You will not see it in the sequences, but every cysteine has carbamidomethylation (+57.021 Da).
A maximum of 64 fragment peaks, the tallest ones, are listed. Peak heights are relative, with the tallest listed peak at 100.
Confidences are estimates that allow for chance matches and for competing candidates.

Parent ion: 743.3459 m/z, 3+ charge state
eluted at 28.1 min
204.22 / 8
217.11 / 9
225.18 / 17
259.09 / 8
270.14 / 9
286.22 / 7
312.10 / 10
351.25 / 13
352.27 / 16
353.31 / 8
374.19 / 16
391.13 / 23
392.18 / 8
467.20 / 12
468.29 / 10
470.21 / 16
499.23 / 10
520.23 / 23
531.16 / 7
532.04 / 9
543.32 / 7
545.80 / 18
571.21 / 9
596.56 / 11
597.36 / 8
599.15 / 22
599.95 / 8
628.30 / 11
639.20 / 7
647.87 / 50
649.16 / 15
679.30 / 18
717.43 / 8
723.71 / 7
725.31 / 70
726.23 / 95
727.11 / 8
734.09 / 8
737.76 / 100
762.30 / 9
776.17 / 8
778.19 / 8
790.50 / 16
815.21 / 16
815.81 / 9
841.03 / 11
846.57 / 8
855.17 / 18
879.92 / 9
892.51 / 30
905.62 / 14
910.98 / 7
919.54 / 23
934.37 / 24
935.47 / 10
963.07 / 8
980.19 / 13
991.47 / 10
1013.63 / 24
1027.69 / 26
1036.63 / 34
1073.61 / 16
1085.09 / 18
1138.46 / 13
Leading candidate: RLAEEYGDRFVNEEESER 99%
Mods: none
Calculated monoisotopic mass: 2227.0142 Da
Mass error: +0.8 ppm
Bonds covered: 14 of 17
Source protein: Arginine--tRNA ligase (argS, P46906)
Location: 213-230
Organism: Bacillus subtilis
Stretches of unproven order: A3-E4, G7-D8, E17-R18
Matched peaks:
204.22 / 8 "?"
217.11 / 9 "?"
225.18 / 17 "?"
259.09 / 8 "?"
270.14 / 9 "b2"
286.22 / 7 "y2-H2O"
312.10 / 10 "?"
351.25 / 13 "?"
352.27 / 16 "?"
353.31 / 8 "?"
374.19 / 16 "y3-NH3"
391.13 / 23 "y3"
392.18 / 8 "y3 M+1"
467.20 / 12 "?"
468.29 / 10 "?"
470.21 / 16 "b4"
499.23 / 10 "?"
520.23 / 23 "y4"
531.16 / 7 "?"
532.04 / 9 "?"
543.32 / 7 "?"
545.80 / 18 "b9++"
571.21 / 9 "?"
596.56 / 11 "?"
597.36 / 8 "?"
599.15 / 22 "b5"
599.95 / 8 "b5 M+1"
628.30 / 11 "?"
639.20 / 7 "?"
647.87 / 50 "y10++"
649.16 / 15 "y5"
679.30 / 18 "?"
717.43 / 8 "?"
723.71 / 7 "?"
725.31 / 70 "?"
726.23 / 95 "b12++"
727.11 / 8 "?"
734.09 / 8 "y12++"
737.76 / 100 "?"
762.30 / 9 "b6"
776.17 / 8 "?"
778.19 / 8 "y6"
790.50 / 16 "b13++"
815.21 / 16 "y13++"
815.81 / 9 "?"
841.03 / 11 "?"
846.57 / 8 "?"
855.17 / 18 "b14++"
879.92 / 9 "y14++"
892.51 / 30 "y7"
905.62 / 14 "?"
910.98 / 7 "?"
919.54 / 23 "b15++"
934.37 / 24 "b8"
935.47 / 10 "b8 M+1"
963.07 / 8 "b16++"
980.19 / 13 "y16++"
991.47 / 10 "y8"
1013.63 / 24 "?"
1027.69 / 26 "b17++ or y17-H2O++"
1036.63 / 34 "y17++"
1073.61 / 16 "?"
1085.09 / 18 "?"
1138.46 / 13 "y9"

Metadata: The analysed material came from Bacillus subtilis subsp. subtilis NCIB 3610 = ATCC 6051 = DSM 10. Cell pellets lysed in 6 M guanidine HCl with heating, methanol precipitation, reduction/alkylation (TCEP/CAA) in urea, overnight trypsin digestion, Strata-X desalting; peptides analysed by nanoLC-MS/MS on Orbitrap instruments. Experimental condition: strain: NCIB 3610; material: pellicle biofilm cells; time: 28 h. Proteolysis: trypsin. Note that fragmentation was by HCD. Fragment masses are of low resolution, good to about 0.5 m/z.